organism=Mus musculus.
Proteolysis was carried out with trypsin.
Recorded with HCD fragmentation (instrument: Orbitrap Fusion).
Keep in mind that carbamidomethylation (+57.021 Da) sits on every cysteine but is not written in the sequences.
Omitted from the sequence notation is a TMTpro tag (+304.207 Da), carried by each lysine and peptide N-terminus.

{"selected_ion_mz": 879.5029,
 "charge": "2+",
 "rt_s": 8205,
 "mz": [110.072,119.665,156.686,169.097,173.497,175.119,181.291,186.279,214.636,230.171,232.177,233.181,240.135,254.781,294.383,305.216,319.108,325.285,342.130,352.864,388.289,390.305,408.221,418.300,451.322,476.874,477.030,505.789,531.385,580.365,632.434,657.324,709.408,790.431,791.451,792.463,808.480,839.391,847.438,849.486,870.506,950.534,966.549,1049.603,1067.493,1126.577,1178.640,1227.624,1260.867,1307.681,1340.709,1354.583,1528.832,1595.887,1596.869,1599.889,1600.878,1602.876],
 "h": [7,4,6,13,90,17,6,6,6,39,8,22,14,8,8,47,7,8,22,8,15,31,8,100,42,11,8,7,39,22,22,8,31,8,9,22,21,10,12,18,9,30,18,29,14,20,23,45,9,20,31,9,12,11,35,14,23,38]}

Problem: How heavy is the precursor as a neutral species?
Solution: From (m/z − 1.00728) × 2 we get 1756.991 Da.

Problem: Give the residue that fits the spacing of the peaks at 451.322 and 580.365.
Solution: The residue matching the gap of 129.043 is glutamate (E), residue mass 129.043.

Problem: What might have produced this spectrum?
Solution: LITCGTVEEK
Conf.: 99%
Lower-ranked matches: none

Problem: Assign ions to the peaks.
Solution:
- 305.216: whole tag
- 319.108: int. TCG
- 390.305: a1
- 418.300: b1
- 451.322: y1
- 531.385: b2
- 580.365: y2
- 632.434: b3
- 709.408: y3
- 791.451: y4-NH3
- 792.463: b4
- 808.480: y4
- 849.486: b5
- 870.506: p-H2O++
- 950.534: b6
- 966.549: y6
- 1049.603: b7
- 1126.577: y7
- 1178.640: b8
- 1227.624: y8
- 1307.681: b9
- 1340.709: y9

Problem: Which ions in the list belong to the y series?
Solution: y1, y2, y3, y4, y6, y7, y8 and y9.

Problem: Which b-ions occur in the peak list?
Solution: b1, b2, b3, b4, b5, b6, b7, b8 and b9.